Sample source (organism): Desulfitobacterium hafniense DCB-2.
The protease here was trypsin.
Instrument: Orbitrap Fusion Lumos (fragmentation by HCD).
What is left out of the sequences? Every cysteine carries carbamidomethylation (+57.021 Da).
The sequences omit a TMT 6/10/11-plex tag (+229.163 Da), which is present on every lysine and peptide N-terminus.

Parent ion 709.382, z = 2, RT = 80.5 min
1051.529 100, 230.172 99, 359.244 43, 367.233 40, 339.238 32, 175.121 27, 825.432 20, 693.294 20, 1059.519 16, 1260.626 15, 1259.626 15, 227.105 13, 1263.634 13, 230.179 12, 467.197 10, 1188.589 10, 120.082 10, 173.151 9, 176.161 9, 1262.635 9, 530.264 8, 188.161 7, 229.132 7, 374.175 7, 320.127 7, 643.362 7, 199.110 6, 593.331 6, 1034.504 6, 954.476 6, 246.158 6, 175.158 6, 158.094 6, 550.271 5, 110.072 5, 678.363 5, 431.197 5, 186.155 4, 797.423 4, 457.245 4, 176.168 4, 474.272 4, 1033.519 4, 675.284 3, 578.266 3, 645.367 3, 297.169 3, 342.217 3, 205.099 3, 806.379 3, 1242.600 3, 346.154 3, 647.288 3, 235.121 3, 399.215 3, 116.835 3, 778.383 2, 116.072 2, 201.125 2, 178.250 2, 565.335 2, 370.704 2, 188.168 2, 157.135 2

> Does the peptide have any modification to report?
None to report.

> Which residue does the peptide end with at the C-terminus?
R = arginine.

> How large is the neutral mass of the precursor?
Using (m/z − 1.00728) × 2, the mass is 1416.749 Da.

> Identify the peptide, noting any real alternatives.
1. HPEFGFDIAR: very high, 99%

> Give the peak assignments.
immonium H: 110.072
immonium F: 120.082
y1-NH3: 158.094
y1: 175.121
int PE-CO: 199.110
int FG: 205.099
int PE: 227.105
y2-NH3: 229.132
cleaved tag: 230.172
y2: 246.158
int GFD: 320.127
a1: 339.238
y3-NH3: 342.217
y3: 359.244
b1: 367.233
int PEF: 374.175
b5++: 399.215
int PEFG: 431.197
y4-NH3: 457.245
int FGFD: 467.197
y4: 474.272
b7++: 530.264
a3: 565.335
int PEFGF: 578.266
b3: 593.331
y6: 678.363
int PEFGFD: 693.294
b5: 797.423
y7: 825.432
y8: 954.476
y9-H2O: 1033.519
y9-NH3: 1034.504
y9: 1051.529
b7: 1059.519

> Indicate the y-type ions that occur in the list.
y1, y2, y3, y4, y6, y7, y8 and y9.

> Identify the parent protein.
Succinate--CoA ligase (ADP-forming) (Dhaf_3089, B8G051), residues 218 to 227.

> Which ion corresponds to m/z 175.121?
m/z 175.121 corresponds to y1, i.e. the last residue (R), charge 1+.